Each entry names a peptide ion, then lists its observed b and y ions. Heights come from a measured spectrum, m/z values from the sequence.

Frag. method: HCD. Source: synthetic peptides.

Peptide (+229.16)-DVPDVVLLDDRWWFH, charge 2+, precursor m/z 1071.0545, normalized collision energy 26
156.077 16 y1
345.197 69 b1
444.266 100 b2
656.345 57 b4
831.405 36 y5
854.482 14 b6
898.960 18 y14++
919.986 22 b13++
946.432 63 y6
967.566 17 b7
993.520 74 b14++
1174.543 9 y8
1195.677 55 b9
1287.627 14 y9
1310.704 33 b10
1485.764 32 y11
1697.844 25 y13

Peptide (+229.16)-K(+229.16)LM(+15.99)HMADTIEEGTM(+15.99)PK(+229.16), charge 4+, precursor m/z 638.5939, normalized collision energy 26
237.168 15 y2++
310.686 6 y3++
376.276 9 y1
468.258 3 b8+++
473.328 100 y2
548.967 12 b10+++
591.981 9 b11+++
610.988 9 b12+++
620.364 6 y3
644.671 6 b13+++
651.359 6 b7++
701.883 6 b8++
758.425 15 b9++
822.946 15 b10++
887.468 12 b11++
915.978 9 b12++
966.502 6 b13++

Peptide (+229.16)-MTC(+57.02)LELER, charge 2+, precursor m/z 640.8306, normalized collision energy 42
175.119 100 y1
304.162 8 y2
361.211 24 b1
417.246 25 y3
462.258 15 b2
546.288 4 y4
622.289 41 b3
659.372 4 y5
735.373 17 b4
819.403 4 y6
864.416 29 b5
920.451 8 y7
977.500 3 b6

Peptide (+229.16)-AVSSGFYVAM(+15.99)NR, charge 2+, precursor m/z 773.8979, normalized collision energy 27
175.119 40 y1
301.207 100 b1
400.276 80 b2
487.308 20 b3
778.430 40 b6
941.493 20 b7
1040.561 20 b8
1147.520 20 y10

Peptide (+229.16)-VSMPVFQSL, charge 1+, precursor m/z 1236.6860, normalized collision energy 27
329.239 23 b1
347.193 3 y3
416.271 22 b2
494.261 5 y4
547.311 100 b3
644.364 8 b4
690.382 48 y6
743.432 57 b5
821.423 9 y7
890.501 43 b6
908.455 5 y8
1018.559 54 b7
1105.591 26 b8

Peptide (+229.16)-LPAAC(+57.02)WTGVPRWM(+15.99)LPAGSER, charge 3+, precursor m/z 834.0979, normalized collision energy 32
175.119 25 y1
304.162 2 y2
343.254 100 b1
440.307 2 b2
448.215 1 y4
511.344 3 b3
582.381 7 b4
616.305 8 y6
658.332 3 y11++
719.895 5 b11++
729.389 3 y7
736.377 2 y13++
742.412 10 b5
786.901 2 y14++
879.941 2 y15++
886.452 3 b13++
942.994 4 b14++
959.956 2 y16++
1027.039 2 b16++
1029.539 2 b7
1030.993 2 y18++
1055.550 1 b17++
1062.504 3 y9
1079.520 39 y19++
1086.560 6 b8
1163.587 6 b19++
1185.629 6 b9

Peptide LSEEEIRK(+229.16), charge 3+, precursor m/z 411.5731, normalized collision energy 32
201.123 2 b2
323.234 10 y3++
376.276 5 y1
387.755 5 y4++
452.277 12 y5++
516.798 28 y6++
560.314 100 y7++

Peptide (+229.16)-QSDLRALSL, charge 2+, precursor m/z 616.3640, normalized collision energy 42
132.102 7 y1
219.134 17 y2
332.218 1 y3
358.229 18 b1
415.240 20 b5++
445.261 9 b2
450.759 6 b6++
507.301 5 b7++
550.817 8 b8++
559.356 33 y5
560.288 100 b3
672.440 69 y6
787.467 4 y7
829.473 1 b5
874.499 7 y8

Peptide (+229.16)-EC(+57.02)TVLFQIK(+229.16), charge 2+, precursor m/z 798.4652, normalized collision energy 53
359.213 100 b1
376.276 35 y1
489.360 10 y2
519.243 72 b2
617.418 3 y3
620.291 69 b3
719.360 32 b4
764.487 2 y4
832.444 10 b5
979.512 1 b6

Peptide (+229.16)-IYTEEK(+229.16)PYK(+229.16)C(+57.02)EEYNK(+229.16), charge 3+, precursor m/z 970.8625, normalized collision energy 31
343.254 66 b1
376.276 26 y1
490.319 15 y2
506.318 21 b2
607.365 12 b3
611.858 41 b6++
653.382 28 y3
714.881 14 y7++
736.408 24 b4
741.916 9 b8++
782.425 26 y4
844.940 78 y9++
865.450 34 b5
911.467 14 y5
920.545 34 b9++
1000.560 12 b10++
1023.568 51 y10++
1065.081 21 b11++
1071.498 28 y6
1088.090 27 y11++
1129.603 35 b12++
1152.611 19 y12++
1203.135 32 y13++
1211.134 14 b13++
1222.708 37 b6
1268.156 17 b14++
1284.667 100 y14++
1688.872 16 y9

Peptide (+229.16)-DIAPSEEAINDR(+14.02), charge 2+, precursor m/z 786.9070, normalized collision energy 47
189.135 45 y1
304.162 6 y2
345.197 100 b1
418.204 1 y3
458.281 25 b2
529.318 28 b3
531.289 1 y4
602.326 5 y5
626.371 1 b4
713.403 4 b5
731.368 2 y6
842.446 5 b6
947.443 1 y8
971.488 4 b7
1044.496 2 y9
1228.617 1 y11